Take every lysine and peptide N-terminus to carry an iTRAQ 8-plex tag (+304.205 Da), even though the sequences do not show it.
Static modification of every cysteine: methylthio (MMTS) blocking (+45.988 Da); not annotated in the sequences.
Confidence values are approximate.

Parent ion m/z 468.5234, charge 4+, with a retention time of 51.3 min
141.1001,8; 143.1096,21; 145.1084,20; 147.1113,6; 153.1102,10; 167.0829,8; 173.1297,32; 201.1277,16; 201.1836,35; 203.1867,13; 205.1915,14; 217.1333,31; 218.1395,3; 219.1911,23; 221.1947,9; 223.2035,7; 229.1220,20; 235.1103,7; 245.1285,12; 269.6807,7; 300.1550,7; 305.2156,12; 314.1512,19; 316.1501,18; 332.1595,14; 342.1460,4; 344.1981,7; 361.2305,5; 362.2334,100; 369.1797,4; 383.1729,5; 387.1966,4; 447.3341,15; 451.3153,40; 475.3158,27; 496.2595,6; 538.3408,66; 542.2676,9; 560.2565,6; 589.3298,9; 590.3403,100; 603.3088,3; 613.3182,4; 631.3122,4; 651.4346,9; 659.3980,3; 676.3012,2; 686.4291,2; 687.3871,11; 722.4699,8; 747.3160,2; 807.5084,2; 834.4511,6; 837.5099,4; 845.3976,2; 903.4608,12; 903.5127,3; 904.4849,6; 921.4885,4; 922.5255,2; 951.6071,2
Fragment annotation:
451.32: y1
538.34: y2
269.68: y2^2
651.43: y3
722.47: y4
837.51: y5
362.23: b1
475.32: b2
590.34: b3
687.39: b4
834.45: b5
921.49: b6
659.40: a4
217.13: int PF-28
245.13: int PF
300.16: int LDA
316.15: int SLD
332.16: int PFS
Peptide: GIDPFSLDALSK (0.99)
Calculated mass: 1870.0661 Da; Matched intensity: 54%; Bonds covered: 11 of 11; From protein: T-complex protein 1 subunit zeta (CCT6A, P40227); Location: 296-307; Species: Homo sapiens; Order not fixed by the main ion series: none

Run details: The biological material was derived from Homo sapiens. Peptides were generated by digestion with trypsin. The mass spectrometer used for acquisition was TripleTOF 5600.